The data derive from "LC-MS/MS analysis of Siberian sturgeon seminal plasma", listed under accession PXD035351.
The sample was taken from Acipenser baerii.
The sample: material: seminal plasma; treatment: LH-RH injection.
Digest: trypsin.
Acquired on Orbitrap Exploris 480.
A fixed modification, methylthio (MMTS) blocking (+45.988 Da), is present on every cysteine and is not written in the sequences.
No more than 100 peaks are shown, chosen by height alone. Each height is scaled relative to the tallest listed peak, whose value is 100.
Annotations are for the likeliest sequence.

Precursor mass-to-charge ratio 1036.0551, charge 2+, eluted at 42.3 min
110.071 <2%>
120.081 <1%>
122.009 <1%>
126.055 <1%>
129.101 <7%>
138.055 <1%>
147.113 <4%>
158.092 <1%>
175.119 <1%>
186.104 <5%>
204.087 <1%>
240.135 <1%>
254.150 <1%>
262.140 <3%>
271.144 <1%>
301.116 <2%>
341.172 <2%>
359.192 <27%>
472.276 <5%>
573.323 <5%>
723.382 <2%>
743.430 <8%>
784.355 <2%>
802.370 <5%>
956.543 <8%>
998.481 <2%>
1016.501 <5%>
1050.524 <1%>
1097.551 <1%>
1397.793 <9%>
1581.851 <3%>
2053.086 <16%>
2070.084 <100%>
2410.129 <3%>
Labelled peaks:
m/z 147.113: y1
m/z 262.140: y2
m/z 359.192: y3
m/z 472.276: y4
m/z 573.323: y5
m/z 743.430: y7
m/z 956.543: y9
m/z 1397.793: y13
m/z 301.116: b3
m/z 802.370: b8
m/z 1016.501: b10
m/z 129.101: y1-H2O
m/z 784.355: b8-H2O
m/z 998.481: b10-H2O
m/z 1097.551: b11-H2O
m/z 158.092: a2
Top candidate: NADSTGKQTLVNVGLTLPDK 99%
Elemental formula: C88H151N25O32; Bonds covered: 11 of 19; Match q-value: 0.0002; Protein match: Ig mu chain C region (EOD39_18403, A0A444V141); Measured neutral mass: 2070.096 Da